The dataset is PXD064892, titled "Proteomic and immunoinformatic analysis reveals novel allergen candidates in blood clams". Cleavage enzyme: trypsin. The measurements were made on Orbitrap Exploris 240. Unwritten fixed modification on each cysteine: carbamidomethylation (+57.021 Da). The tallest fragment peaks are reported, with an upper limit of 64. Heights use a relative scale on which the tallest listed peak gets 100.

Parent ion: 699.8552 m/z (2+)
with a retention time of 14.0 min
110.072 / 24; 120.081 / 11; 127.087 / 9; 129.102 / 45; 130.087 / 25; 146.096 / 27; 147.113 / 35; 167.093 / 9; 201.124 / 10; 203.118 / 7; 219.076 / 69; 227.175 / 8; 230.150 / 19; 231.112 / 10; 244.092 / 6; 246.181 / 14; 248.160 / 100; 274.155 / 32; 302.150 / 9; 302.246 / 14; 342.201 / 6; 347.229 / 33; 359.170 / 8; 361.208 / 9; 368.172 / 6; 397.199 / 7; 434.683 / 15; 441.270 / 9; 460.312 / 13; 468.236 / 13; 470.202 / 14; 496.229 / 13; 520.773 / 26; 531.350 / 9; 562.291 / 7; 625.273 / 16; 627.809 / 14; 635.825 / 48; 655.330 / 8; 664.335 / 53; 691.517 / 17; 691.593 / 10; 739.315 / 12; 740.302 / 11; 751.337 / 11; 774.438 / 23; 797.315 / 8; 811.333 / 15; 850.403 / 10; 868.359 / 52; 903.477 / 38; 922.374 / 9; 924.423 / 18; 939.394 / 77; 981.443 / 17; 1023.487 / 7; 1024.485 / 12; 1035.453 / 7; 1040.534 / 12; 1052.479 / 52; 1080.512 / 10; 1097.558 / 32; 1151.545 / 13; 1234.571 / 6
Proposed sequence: unassigned
Observed mass: 1397.696 Da